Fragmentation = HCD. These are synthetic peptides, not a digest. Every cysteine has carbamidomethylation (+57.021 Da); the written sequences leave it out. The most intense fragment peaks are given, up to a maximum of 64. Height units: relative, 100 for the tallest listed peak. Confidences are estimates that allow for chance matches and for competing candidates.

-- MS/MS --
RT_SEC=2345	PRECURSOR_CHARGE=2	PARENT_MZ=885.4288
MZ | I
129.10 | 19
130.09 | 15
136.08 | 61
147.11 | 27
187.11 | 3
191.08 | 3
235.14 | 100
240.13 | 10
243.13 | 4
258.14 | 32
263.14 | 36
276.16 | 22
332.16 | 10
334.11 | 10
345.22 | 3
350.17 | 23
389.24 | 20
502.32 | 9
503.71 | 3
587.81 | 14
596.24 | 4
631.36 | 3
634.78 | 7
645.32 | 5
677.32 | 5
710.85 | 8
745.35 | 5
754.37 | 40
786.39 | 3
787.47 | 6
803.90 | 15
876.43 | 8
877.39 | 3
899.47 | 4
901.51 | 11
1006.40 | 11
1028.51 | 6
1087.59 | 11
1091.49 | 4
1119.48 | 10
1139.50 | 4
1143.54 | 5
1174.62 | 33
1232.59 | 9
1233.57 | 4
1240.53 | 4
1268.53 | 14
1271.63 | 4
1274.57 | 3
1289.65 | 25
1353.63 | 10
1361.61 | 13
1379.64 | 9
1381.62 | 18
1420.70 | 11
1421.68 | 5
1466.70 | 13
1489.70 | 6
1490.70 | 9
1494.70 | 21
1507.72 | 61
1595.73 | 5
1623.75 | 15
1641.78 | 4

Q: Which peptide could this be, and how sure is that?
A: YVSMDSWNRELLEK (confidence 99%)

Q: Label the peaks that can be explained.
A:
| m/z | ion |
|---|---|
| 129.10 | y1-H2O |
| 130.09 | y1-NH3 |
| 136.08 | imm(Y) |
| 147.11 | y1 |
| 187.11 | internal-VS |
| 235.14 | a2 |
| 243.13 | internal-EL |
| 258.14 | y2-H2O |
| 263.14 | b2 |
| 276.16 | y2 |
| 332.16 | b3-H2O |
| 334.11 | internal-SMD |
| 350.17 | b3 |
| 389.24 | y3 |
| 502.32 | y4 |
| 587.81 | y9^2 |
| 596.24 | b5 |
| 631.36 | y5 |
| 634.78 | b10^2 |
| 645.32 | y10^2 |
| 710.85 | y11^2 |
| 745.35 | y12-H2O^2 |
| 754.37 | y12^2 |
| 787.47 | y6 |
| 803.90 | y13^2 |
| 876.43 | p-H2O^2 |
| 901.51 | y7 |
| 1087.59 | y8 |
| 1139.50 | b9 |
| 1174.62 | y9 |
| 1240.53 | a10 |
| 1268.53 | b10 |
| 1289.65 | y10 |
| 1353.63 | a11 |
| 1381.62 | b11 |
| 1420.70 | y11 |
| 1466.70 | a12 |
| 1489.70 | y12-H2O |
| 1490.70 | y12-NH3 |
| 1494.70 | b12 |
| 1507.72 | y12 |
| 1623.75 | b13 |

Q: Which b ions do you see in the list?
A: b2, b3, b5, b9, b10, b11, b12 and b13.